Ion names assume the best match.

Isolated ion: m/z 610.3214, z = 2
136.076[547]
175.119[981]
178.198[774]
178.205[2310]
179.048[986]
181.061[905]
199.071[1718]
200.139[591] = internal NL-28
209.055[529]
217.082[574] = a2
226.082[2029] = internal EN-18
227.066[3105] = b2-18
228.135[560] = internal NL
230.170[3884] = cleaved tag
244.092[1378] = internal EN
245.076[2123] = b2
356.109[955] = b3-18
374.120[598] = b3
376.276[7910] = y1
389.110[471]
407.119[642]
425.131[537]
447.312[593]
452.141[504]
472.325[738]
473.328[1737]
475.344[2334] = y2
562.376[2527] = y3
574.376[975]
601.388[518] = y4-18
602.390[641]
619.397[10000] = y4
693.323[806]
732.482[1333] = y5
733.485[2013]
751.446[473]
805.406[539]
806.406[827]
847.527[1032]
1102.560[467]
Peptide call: EDENLGSVK(+229.16) - 99%
Modifications: a TMT 6/10/11-plex tag on K9 | Elemental formula: C48[13C]4H87N12[15N]O20 | Calculated mass: 1218.6295 Da | Backbone bonds with an ion: 7 of 8 | Source protein: E3 ubiquitin-protein ligase HECTD3 (Hectd3, Q3U487) | Organism: Mus musculus | Order taken from the database: E1-D2

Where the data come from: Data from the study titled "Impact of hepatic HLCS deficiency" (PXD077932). The sample was prepared from Mus musculus. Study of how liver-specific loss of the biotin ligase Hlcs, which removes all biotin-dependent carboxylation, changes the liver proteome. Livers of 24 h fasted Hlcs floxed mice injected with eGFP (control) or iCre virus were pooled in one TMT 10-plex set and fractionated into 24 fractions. Experimental condition: run type: fraction series; material: liver; genotype: Hlcs floxed; time: 24 h fasted; tmt mix: eGFP-injected control and iCre-injected Hlcs liver knockout; fraction: 14. Digestion protease: trypsin. Spectra were acquired by HCD fragmentation; the instrument was Orbitrap Fusion Lumos.